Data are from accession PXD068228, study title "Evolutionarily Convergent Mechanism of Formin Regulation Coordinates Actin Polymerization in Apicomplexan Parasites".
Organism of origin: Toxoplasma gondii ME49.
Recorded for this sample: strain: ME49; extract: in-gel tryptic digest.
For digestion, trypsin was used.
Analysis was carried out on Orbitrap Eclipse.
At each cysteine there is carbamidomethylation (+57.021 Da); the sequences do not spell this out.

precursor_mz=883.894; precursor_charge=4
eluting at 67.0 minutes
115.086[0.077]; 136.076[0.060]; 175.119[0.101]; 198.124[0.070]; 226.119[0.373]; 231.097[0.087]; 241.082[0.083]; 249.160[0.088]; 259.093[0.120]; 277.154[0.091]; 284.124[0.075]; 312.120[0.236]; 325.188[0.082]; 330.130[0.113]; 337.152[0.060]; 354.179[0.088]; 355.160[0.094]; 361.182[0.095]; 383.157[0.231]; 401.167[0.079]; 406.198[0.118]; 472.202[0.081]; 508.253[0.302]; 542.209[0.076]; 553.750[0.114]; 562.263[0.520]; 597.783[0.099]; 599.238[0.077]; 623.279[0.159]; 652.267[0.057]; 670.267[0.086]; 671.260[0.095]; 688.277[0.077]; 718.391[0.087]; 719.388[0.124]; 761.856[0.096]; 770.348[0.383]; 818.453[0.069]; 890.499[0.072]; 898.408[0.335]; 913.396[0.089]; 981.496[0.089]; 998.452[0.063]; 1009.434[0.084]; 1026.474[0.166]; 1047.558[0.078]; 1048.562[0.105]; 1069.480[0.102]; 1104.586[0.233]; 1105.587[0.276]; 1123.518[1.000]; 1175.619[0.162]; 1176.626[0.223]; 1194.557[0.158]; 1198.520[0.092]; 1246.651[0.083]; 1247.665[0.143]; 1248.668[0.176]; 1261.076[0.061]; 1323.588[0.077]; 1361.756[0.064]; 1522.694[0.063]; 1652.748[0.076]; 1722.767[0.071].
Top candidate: EEAAASEPQVEAEAKQPEGEEEAPQQFDFGER, 99%
Chemical formula: C149H222N40O60
Explained intensity: 66%
Backbone bonds with an ion: 16 of 31
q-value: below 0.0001
Neutral mass: 3531.547 Da
Residues whose order the peaks leave open: S6-E7, P8-Q9, V10-E21, G30-E31
Explained peaks: y9 = 1123.518 | y9^2+ = 562.263 | y6 = 770.348 | internal-PQ = 226.119 | y7 = 898.408 | y4 = 508.253 | b3-18 = 312.120 | b4-18 = 383.157 | y8 = 1026.474 | y5 = 623.279 | y10 = 1194.557 | b2 = 259.093 | y9-17^2+ = 553.750 | b3 = 330.130 | y1 = 175.119 | y10^2+ = 597.783 | b15-18^2+ = 761.856 | y3 = 361.182 | internal-EPQ = 355.160 | b9 = 913.396 | internal-PQQ = 354.179 | a2 = 231.097 | b7-18 = 670.267 | y8-17 = 1009.434 | b2-18 = 241.082 | internal-PQV = 325.188 | b5 = 472.202 | b4 = 401.167 | y11 = 1323.588 | b7 = 688.277 | internal-PEGEE = 542.209 | internal-PEG = 284.124 | internal-PQ-28 = 198.124 | b15-18 = 1522.694 | internal-EPQ-18 = 337.152